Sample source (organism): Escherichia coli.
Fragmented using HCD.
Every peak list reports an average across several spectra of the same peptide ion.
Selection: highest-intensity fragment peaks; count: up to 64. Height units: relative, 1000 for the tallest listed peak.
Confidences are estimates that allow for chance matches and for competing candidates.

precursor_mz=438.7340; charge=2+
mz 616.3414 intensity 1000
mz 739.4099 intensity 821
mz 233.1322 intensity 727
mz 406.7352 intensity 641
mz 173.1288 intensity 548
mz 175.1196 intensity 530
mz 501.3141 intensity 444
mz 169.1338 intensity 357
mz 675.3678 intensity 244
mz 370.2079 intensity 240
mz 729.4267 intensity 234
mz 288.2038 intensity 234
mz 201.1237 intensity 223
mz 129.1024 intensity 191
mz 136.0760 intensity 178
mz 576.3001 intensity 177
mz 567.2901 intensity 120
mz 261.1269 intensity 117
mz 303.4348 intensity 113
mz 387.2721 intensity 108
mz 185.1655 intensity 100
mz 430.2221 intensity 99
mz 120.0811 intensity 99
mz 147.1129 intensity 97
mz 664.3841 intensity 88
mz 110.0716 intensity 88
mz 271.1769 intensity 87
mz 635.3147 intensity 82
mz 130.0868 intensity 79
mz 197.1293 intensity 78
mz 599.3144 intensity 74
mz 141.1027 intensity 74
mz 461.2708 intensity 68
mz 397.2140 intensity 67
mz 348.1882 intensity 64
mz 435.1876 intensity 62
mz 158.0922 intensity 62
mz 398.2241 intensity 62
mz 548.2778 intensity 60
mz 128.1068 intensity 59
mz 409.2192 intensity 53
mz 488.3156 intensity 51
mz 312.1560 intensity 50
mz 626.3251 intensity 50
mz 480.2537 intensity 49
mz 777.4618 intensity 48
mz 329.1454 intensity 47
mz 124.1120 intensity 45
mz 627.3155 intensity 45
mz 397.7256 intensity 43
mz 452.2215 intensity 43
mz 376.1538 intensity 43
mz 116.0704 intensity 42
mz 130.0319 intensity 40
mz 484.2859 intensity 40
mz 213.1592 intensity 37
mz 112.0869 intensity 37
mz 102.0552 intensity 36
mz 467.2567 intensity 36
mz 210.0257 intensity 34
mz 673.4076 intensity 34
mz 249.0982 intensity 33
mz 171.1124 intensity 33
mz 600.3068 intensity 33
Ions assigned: 112.0869 [immonium R-17], 158.0922 [y1-17], 175.1196 [y1], 197.1293 [b2-64], 233.1322 [a2], 261.1269 [b2], 271.1769 [y2-17], 288.2038 [y2], 312.1560 [b3-64], 329.1454 [DNV internal], 376.1538 [b3], 387.2721 [y3], 406.7352 [precursor-64(2+)], 430.2221 [precursor-17(2+)], 484.2859 [y4-17], 501.3141 [y4], 599.3144 [y5-17], 616.3414 [y5], 729.4267 [y6]
Peptide candidates:
1) M[Oxidation]LDNVLR: almost certain, 99%
Modifications: oxidation on M1
Molecular formula: C36H65N11O12S
Monoisotopic mass: 875.4535 Da
Source protein: Porphobilinogen deaminase (hemC, P06983)
Position in protein: 1-7
Species: Escherichia coli
Order taken from the database: none